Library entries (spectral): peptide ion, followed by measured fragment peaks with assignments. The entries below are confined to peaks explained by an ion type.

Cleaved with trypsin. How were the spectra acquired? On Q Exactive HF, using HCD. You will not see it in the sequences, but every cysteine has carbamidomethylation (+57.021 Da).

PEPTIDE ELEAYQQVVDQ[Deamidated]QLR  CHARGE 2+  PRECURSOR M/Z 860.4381
101.072 (9.2)(immonium Q) 102.056 (23.5)(a(1)) 136.076 (100.0)(immonium Y) 175.119 (27.5)(y(1)) 201.087 (30.5)(int EA) 215.139 (52.9)(a(2)) 225.124 (34.9)(b(2)-H2O) 243.134 (36.2)(b(2)) 257.125 (9.1)(int QQ) 288.203 (10.3)(y(2))
292.129 (15.9)(int YQ) 354.166 (41.8)(b(3)-H2O) 372.177 (25.6)(b(3)) 416.262 (15.6)(y(3)) 425.203 (28.3)(b(4)-H2O) 443.214 (12.7)(b(4)) 545.304 (39.0)(y(4)) 660.331 (34.8)(y(5)) 759.400 (49.3)(y(6)) 858.468 (39.4)(y(7))
969.500 (13.0)(y(8)-NH3) 986.526 (37.0)(y(8)) 1097.561 (15.9)(y(9)-NH3) 1114.584 (33.2)(y(9)) 1277.649 (24.3)(y(10)) 1348.686 (14.7)(y(11))
Confidence in the match: high
Alternative assignments: ELEAYQQVVDQQ[Deamidated]LR (very low)

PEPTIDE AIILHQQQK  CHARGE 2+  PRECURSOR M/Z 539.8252
101.071 (9.1)(immonium Q) 110.072 (26.4)(immonium H) 129.102 (38.2)(y(1)-H2O) 130.086 (19.1)(y(1)-NH3) 147.113 (18.8)(y(1)) 157.134 (100.0)(a(2)) 185.129 (73.6)(b(2)) 251.150 (9.1)(int LH) 258.145 (8.1)(y(2)-NH3) 266.125 (8.1)(int HQ)
298.213 (36.9)(b(3)) 334.677 (30.9)(y(5)^2+) 364.234 (6.8)(int ILH) 386.203 (9.6)(y(3)-NH3) 391.219 (19.8)(y(6)^2+) 403.231 (10.7)(y(3)) 447.761 (18.6)(y(7)^2+) 504.304 (8.6)(y(8)^2+) 513.278 (7.9)(y(4)-H2O) 514.262 (15.1)(y(4)-NH3)
531.289 (17.8)(y(4)) 668.347 (50.5)(y(5)) 781.432 (37.1)(y(6)) 894.514 (33.3)(y(7))
Confidence in the match: very high